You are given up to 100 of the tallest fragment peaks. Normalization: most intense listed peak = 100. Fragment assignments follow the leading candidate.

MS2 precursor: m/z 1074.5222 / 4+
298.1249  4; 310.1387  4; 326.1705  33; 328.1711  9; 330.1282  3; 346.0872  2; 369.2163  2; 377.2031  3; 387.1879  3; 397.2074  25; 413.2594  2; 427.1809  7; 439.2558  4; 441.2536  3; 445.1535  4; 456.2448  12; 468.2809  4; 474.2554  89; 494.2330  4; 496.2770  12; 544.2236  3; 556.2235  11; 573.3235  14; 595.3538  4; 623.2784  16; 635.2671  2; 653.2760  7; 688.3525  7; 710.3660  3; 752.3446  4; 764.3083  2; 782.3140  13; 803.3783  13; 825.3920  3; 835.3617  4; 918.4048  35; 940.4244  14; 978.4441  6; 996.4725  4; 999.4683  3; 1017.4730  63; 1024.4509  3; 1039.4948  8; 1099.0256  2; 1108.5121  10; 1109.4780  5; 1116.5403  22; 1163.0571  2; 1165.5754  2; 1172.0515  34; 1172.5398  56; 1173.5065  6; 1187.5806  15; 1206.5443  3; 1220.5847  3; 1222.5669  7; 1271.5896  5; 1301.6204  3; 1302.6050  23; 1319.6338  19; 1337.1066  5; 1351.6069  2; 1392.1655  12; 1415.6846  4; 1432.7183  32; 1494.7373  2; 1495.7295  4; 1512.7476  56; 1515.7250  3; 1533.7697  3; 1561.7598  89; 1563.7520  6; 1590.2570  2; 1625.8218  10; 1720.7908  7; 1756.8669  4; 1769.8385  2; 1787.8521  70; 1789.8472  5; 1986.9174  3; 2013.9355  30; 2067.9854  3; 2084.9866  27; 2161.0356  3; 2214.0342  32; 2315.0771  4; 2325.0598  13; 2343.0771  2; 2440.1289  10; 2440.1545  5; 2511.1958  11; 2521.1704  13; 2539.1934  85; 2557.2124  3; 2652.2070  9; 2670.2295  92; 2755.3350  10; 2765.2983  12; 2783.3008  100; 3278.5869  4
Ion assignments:
| m/z | ion |
|---|---|
| 377.2031 | y3 |
| 474.2554 | y4 |
| 573.3235 | y5 |
| 688.3525 | y6 |
| 803.3783 | y7 |
| 918.4048 | y8 |
| 1017.4730 | y9 |
| 1116.5403 | y10 |
| 1187.5806 | y11 |
| 1302.6050 | y12 |
| 1415.6846 | y13 |
| 1512.7476 | y14 |
| 1625.8218 | y15 |
| 1756.8669 | y16 |
| 494.2330 | b4 |
| 623.2784 | b5 |
| 835.3617 | b7 |
| 1206.5443 | b10 |
| 1319.6338 | b11 |
| 1432.7183 | b12 |
| 1561.7598 | b13 |
| 1787.8521 | b15 |
| 2013.9355 | b17 |
| 2084.9866 | b18 |
| 2214.0342 | b19 |
| 2343.0771 | b20 |
| 1172.0515 | b20 2+ |
| 2440.1289 | b21 |
| 2539.1934 | b22 |
| 2670.2295 | b23 |
| 2783.3008 | b24 |
| 1392.1655 | b24 2+ |
| 1590.2570 | b28 2+ |
| 3278.5869 | b29 |
| 456.2448 | y4-H2O |
| 999.4683 | y9-H2O |
| 1494.7373 | y14-H2O |
| 1495.7295 | y14-NH3 |
| 1301.6204 | b11-H2O |
| 1769.8385 | b15-H2O |
| 2325.0598 | b20-H2O |
| 2521.1704 | b22-H2O |
| 2652.2070 | b23-H2O |
| 2765.2983 | b24-H2O |
| 1533.7697 | a13 |
| 2315.0771 | a20 |
| 2511.1958 | a22 |
| 2755.3350 | a24 |
| 326.1705 | EPV internal |
| 328.1711 | PVM internal |
| 330.1282 | EAE internal |
| 346.0872 | DDD internal |
| 397.2074 | PLDA internal |
| 427.1809 | EPEA internal |
| 439.2558 | LPLD internal |
| 441.2536 | PVML internal |
| 445.1535 | VDDD internal |
| 496.2770 | PLDAV internal |
| 556.2235 | PEAEE internal |
| 653.2760 | PEPEAE internal |
Likeliest peptide: DLQHEPDRQSILEPEPEAEEPVMLPLDAVVDDDVPTEK
Certainty: 0.99
Modifications: none | Calculated mass: 4294.0475 Da | Error: +2.8 ppm | Matched intensity: 84% | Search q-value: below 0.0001 | Measured neutral mass: 4294.060 Da | Order not shown by the fragments: D1-H4, P6-D7, R8-S10, P14-E15, P16-E17, T36-K38

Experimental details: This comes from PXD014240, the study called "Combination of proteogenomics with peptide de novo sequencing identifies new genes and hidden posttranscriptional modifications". The sample under study is from Sordaria macrospora. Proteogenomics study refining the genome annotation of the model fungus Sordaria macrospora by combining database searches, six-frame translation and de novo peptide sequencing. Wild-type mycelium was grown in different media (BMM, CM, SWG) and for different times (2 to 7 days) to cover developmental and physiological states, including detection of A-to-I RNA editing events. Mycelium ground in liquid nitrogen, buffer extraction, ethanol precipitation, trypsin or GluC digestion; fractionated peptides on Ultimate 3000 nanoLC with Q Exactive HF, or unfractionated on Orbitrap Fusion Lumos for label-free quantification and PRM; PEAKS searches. Experimental condition: strain: R19027 (wild type); genotype: wild type; genome: PRJNA391581; material: mycelium; time: 7 days; medium: BMM liquid medium; method: trypsin digestion, pH 8. Enzyme: trypsin.